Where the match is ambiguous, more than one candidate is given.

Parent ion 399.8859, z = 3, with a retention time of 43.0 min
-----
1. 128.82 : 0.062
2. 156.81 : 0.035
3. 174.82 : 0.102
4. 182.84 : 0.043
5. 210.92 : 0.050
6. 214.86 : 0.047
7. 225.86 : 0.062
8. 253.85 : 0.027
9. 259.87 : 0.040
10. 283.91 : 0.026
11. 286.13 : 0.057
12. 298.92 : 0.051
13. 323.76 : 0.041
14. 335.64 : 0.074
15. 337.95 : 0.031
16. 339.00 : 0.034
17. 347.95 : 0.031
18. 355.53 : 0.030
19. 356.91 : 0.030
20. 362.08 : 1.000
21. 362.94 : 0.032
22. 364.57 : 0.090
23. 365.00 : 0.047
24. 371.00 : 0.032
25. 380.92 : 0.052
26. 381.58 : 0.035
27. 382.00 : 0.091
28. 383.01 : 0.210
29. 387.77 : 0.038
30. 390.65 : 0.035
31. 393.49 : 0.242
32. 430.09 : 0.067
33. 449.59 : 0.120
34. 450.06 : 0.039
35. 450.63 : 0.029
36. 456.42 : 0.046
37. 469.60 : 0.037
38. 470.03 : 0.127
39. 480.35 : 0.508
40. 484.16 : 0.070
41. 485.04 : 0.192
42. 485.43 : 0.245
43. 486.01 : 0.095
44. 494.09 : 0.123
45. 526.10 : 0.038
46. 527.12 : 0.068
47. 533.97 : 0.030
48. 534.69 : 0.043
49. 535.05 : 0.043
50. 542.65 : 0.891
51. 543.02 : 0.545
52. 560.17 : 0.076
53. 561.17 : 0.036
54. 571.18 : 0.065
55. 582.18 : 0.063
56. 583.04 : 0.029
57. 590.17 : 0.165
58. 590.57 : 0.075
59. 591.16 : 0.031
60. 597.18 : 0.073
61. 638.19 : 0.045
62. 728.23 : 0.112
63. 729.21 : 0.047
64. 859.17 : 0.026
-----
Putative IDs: {"LPQMPAYHLK": 0.99}
Modifications: none
Calculated monoisotopic mass: 1196.6376 Da
Precursor mass error: -1.4 ppm
Share of listed intensity explained: 39%
Bond coverage: 5 of 9
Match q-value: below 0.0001
Neutral mass: 1196.636 Da
Order not fixed by the main ion series: P5-A6, Y7-K10
Peaks accounted for: 560.17: y4 | 728.23: y6 | 364.57: y6(2+) | 859.17: y7 | 430.09: y7(2+) | 494.09: y8(2+) | 542.65: y9(2+) | 362.08: y9(3+) | 210.92: b2 | 339.00: b3 | 470.03: b4 | 638.19: b6 | 561.17: y4+i | 729.21: y6+i

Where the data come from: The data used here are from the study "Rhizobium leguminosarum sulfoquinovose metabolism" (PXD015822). Biological source: Rhizobium cf. leguminosarum. Sample conditions: material: whole cell lysate; treatment: sulfoquinovose. Proteolysis: trypsin. Acquired on LTQ Orbitrap Elite with CID. Expect fragment mass errors of up to 0.5 m/z.